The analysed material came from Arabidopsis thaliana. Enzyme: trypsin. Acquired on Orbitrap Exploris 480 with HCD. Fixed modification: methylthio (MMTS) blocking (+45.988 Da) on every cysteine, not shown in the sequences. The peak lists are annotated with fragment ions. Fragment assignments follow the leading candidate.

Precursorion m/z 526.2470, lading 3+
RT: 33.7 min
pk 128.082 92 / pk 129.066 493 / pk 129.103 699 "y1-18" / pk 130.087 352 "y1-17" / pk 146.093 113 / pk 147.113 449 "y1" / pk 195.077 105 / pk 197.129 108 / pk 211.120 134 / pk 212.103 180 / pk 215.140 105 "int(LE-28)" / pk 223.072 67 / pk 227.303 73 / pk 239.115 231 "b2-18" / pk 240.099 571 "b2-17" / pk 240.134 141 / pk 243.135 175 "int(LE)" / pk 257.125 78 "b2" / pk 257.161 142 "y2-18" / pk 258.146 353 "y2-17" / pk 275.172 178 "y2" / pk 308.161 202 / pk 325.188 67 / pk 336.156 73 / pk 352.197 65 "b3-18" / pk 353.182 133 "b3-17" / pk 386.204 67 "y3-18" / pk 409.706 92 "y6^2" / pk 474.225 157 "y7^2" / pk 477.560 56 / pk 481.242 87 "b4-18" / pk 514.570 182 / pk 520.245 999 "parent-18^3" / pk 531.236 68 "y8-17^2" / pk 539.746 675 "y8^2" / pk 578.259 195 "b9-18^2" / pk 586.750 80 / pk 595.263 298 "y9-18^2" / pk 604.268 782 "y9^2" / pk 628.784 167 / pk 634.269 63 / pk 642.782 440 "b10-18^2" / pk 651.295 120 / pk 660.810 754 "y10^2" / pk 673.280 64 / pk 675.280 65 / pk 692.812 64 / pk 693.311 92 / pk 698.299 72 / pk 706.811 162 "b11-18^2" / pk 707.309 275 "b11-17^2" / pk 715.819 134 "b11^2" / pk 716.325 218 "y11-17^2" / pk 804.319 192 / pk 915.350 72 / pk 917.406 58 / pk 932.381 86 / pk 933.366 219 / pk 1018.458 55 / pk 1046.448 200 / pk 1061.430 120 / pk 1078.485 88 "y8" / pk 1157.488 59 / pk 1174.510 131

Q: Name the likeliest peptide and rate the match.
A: QQLEMEREEEQK (99%)

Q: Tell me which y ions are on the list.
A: y1, y2, y6, y7, y8, y9 and y10.

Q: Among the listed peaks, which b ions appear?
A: b2 and b11.